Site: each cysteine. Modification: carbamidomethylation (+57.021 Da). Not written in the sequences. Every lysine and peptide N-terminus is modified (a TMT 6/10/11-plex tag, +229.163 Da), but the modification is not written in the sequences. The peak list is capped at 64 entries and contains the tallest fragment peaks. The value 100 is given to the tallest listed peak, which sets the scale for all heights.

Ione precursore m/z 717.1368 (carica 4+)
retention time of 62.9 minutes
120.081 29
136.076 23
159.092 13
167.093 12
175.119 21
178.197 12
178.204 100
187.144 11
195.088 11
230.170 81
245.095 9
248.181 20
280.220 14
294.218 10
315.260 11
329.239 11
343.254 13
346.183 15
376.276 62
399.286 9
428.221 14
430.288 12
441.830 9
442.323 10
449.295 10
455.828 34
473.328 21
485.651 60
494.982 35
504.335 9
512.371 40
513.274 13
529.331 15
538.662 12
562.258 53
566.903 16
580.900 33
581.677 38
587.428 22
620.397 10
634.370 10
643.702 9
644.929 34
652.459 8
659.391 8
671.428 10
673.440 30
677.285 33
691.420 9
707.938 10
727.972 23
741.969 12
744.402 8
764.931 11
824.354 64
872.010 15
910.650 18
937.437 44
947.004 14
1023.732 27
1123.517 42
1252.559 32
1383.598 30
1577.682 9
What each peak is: {"175.119": "y1", "346.183": "y3", "562.258": "y5", "677.285": "y6", "824.354": "y7", "937.437": "y8", "1123.517": "y9", "1252.559": "y10", "1383.598": "y11", "1577.682": "y13", "587.428": "b1", "294.218": "b1 2+", "399.286": "b3 2+", "910.650": "b4", "455.828": "b4 2+", "1023.732": "b5", "512.371": "b5 2+", "580.900": "b6 2+", "644.929": "b7 2+", "430.288": "b7 3+", "673.440": "b8 2+", "449.295": "b8 3+", "741.969": "b9 2+", "494.982": "b9 3+", "538.662": "b10 3+", "872.010": "b11 2+", "581.677": "b11 3+", "643.702": "b12 3+", "167.093": "int(GH-CO)", "195.088": "int(GH)", "120.081": "immonium F", "159.092": "immonium W", "230.170": "whole tag"}
Putative peptide: KPLLLHQGHMEWLFDSEGNR
Probability: 99%
Alternatives: nothing close
Modifications: only the fixed ones
Formula: C124[13C]8H203N33[15N]2O34S
Precursor mass error: +0.7 ppm
Bond coverage: 16 of 19
Protein match: Alanine--glyoxylate aminotransferase 2, mitochondrial (Agxt2, Q3UEG6)
Residues whose order the peaks leave open: P2-L3, S16-E17, G18-N19

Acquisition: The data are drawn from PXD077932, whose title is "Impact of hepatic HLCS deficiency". Species of origin: Mus musculus. Sample details: run type: fraction series; material: liver; genotype: Hlcs floxed; time: 24 h fasted; tmt mix: eGFP-injected control and iCre-injected Hlcs liver knockout; fraction: 12. Proteins were cut into peptides with trypsin. Measured on Orbitrap Fusion Lumos (HCD).